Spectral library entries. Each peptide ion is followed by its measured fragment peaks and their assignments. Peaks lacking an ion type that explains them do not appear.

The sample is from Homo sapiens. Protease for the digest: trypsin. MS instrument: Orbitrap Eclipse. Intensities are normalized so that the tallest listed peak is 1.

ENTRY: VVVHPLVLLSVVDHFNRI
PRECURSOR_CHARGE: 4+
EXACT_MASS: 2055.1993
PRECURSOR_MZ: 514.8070
mass/charge,Int.,annotation
159.113,0.07,int SV-28
171.149,0.50,a2
183.149,0.08,int PL-28
187.108,0.05,int SV
199.144,0.22,b2
209.140,0.09,int VH-28
211.144,0.12,int PL
237.135,0.50,int VH
310.213,0.14,int PLV
323.208,0.08,b6^2
336.203,0.20,int VVH
343.691,0.12,y5^2
372.742,0.05,b7^2
401.204,0.09,y6^2
402.246,0.07,y3
407.277,0.06,a4
423.297,0.10,int PLVL
429.284,0.05,b8^2
435.272,0.16,b4
447.272,0.04,int VHPL
450.738,0.19,y7^2
500.273,0.17,y8^2
534.783,0.05,y9-18^2
536.381,0.05,int PLVLL
541.320,0.12,y14^3
543.789,0.88,y9^2
549.315,0.18,y4
587.006,0.22,y15^3
591.326,0.05,y10-18^2
600.331,0.64,y10^2
620.029,0.47,y16^3
645.409,0.27,b6
653.052,0.42,y17^3
653.386,0.55,y17^3+i
656.873,0.32,y11^2
686.374,0.28,y5
706.407,0.20,y12^2
716.483,0.05,a7
744.477,0.52,b7
762.949,0.06,y13^2
801.401,0.31,y6
802.471,0.04,y14-18^2
802.970,0.05,y14-17^2
811.476,1.00,y14^2
857.562,0.34,b8
900.469,0.28,y7
999.538,0.09,y8
1086.570,0.27,y9
1199.654,0.12,y10
1312.738,0.08,y11
$$$$
Conf.: 99%

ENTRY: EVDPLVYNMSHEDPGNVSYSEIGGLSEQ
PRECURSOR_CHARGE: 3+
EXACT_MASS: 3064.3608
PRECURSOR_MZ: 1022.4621
mass/charge,Int.,annotation
201.123,0.45,a2
217.082,0.27,int SE
258.108,0.62,y2-18
276.119,0.35,y2
326.134,0.19,b3-18
326.171,0.17,int DPL
345.140,0.25,y3-18
357.177,0.16,int EIGG
363.151,0.76,y3
533.256,0.22,y5
536.271,0.35,b5-18
554.282,0.19,b5
590.278,1.00,y6
635.339,0.19,b6-18
653.350,0.53,b6
703.361,0.42,y7
765.332,0.21,b13^2
816.413,0.15,b7
899.390,0.24,b16^2
919.435,0.39,y9
939.919,0.24,b17-18^2
948.924,0.52,b17^2
1065.469,0.16,y10-17
1169.528,0.48,y11
1182.007,0.17,b21^2
1238.549,0.34,b22^2
1287.061,0.18,b24-17^2
1295.574,0.21,b24^2
1296.071,0.37,b24^2+i
1352.114,0.30,b25^2
1387.124,0.16,b26-17^2
1451.649,0.19,b27-17^2
1460.147,0.16,b27^2
1460.651,0.34,b27^2+i
1511.643,0.23,b13-18
1529.656,0.46,b13
1536.714,0.21,y15
$$$$
Conf.: 99%

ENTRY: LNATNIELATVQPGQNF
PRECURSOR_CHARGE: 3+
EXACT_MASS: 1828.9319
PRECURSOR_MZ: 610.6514
mass/charge,Int.,annotation
155.081,0.04,int PG
166.086,0.18,y1
173.128,0.04,int TV-28
186.087,0.04,int NA
201.123,0.05,int TV
211.108,0.04,b2-17
228.134,0.23,b2
263.103,0.10,y2-17
280.129,0.20,y2
283.140,0.33,int QPG
299.171,0.06,b3
329.182,0.07,int TNI
382.208,0.05,b4-18
397.183,0.19,int PGQN
400.219,0.09,b4
496.251,0.05,b5-18
497.235,0.07,b5-17
514.262,0.13,b5
545.235,0.22,y5-17
562.262,1.00,y5
627.346,0.18,b6
690.320,0.22,y6
738.377,0.05,b7-18
739.362,0.15,b7-17
756.388,0.35,b7
851.462,0.05,b8-18
852.446,0.09,b8-17
869.472,0.19,b8
890.436,0.06,y8
923.484,0.05,b9-17
940.509,0.13,b9
1023.546,0.23,b10-18
1041.556,0.08,b10
1122.614,0.08,b11-18
1250.672,0.06,b12-18
1268.683,0.05,b12
$$$$
Conf.: 99%